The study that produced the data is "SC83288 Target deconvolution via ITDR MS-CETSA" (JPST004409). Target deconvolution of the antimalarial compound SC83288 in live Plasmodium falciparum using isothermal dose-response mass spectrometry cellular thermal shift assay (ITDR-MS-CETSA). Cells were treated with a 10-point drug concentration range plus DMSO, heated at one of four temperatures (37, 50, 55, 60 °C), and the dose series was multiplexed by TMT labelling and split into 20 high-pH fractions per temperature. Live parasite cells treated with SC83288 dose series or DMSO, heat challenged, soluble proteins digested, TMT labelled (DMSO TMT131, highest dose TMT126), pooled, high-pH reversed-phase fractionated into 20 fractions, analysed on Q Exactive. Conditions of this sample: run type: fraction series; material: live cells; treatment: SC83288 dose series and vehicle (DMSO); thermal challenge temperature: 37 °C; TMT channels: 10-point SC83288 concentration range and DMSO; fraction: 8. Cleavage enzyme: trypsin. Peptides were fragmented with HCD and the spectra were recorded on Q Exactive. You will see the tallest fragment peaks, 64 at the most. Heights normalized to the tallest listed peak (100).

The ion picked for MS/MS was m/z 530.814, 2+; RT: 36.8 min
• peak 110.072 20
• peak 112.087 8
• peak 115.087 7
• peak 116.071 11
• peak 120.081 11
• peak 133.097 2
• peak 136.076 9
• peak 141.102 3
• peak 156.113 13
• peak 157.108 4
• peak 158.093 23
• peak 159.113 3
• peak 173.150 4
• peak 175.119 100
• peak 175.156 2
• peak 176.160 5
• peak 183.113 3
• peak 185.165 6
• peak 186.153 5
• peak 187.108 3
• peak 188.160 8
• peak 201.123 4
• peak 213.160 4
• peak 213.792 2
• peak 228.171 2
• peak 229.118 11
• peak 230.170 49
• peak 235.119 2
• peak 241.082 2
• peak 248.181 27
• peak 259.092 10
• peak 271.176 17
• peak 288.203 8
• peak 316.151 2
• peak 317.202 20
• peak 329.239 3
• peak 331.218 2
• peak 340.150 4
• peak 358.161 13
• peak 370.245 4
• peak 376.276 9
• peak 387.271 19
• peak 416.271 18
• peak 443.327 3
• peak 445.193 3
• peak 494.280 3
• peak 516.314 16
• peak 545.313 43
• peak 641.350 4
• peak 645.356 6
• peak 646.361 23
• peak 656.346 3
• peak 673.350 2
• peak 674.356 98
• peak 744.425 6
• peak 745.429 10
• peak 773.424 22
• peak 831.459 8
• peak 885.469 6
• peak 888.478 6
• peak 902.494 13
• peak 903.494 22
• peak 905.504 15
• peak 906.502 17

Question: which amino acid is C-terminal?
R (arginine).

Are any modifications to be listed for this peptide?
Yes, it bears a TMT 6/10/11-plex tag on the N-terminus.

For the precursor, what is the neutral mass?
A neutral mass of 1059.613 Da follows from (m/z − 1.00728) × 2.

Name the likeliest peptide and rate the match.
1. [TMT6plex]-SVEEVLR, probability 0.99

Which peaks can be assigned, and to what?
- y1, 175.12
- b4, 674.36
- whole tag, 230.17
- b3, 545.31
- y1-NH3, 158.09
- a4, 646.36
- b5, 773.42
- b1, 317.20
- y3, 387.27
- b2, 416.27
- y2-NH3, 271.18
- y4, 516.31
- internal VEE, 358.16
- internal VE, 229.12
- a5, 745.43
- internal EE, 259.09
- R-NH3 immonium, 112.09
- y2, 288.20
- y5, 645.36
- y6, 744.43
- internal VL-CO, 185.17
- internal VL, 213.16
- internal VEE-H2O, 340.15
- internal VE-CO, 201.12
- y1-H2O, 157.11
- y3-NH3, 370.25
- b4-H2O, 656.35
- internal EE-H2O, 241.08

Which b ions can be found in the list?
b1, b2, b3, b4 and b5.

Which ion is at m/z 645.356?
The signal at m/z 645.356 corresponds to y5, namely the last 5 residues (EEVLR), charge 1+.

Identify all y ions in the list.
y1, y2, y3, y4, y5 and y6.